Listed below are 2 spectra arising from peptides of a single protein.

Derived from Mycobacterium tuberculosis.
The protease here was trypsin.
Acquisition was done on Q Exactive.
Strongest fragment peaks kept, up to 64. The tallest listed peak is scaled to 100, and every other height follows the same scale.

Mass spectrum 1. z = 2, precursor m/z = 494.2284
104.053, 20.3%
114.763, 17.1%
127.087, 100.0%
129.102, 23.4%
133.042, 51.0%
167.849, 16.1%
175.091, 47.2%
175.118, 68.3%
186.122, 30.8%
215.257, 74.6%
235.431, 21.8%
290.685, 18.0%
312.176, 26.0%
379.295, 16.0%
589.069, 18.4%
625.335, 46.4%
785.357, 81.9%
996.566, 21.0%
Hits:
- AMC[+57.0215]AELHR (98%)
Assignments:
| m/z | ion |
|---|---|
| 104.05 | imm. M |
| 133.04 | imm. C(cam) |
| 175.09 | a2 |
| 175.12 | y1 |
| 312.18 | y2 |
| 625.34 | y5 |
| 785.36 | y6 |

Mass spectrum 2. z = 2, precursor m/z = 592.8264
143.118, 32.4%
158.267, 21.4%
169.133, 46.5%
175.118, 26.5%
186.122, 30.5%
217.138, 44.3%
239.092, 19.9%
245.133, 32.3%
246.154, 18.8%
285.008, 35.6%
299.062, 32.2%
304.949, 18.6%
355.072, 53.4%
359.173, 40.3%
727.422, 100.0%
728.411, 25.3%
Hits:
- IMNVPAALEAR (99%)
Assignments:
| m/z | ion |
|---|---|
| 175.12 | y1 |
| 217.14 | a2 |
| 245.13 | b2 |
| 246.15 | y2 |
| 359.17 | b3 |

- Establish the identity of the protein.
  N-acetyltransferase Eis (eis, P9WFK7).

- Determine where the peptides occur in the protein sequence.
  AMCAELHR (99-106), IMNVPAALEAR (298-308).

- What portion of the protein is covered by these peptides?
  19 of 402 residues; coverage 5%.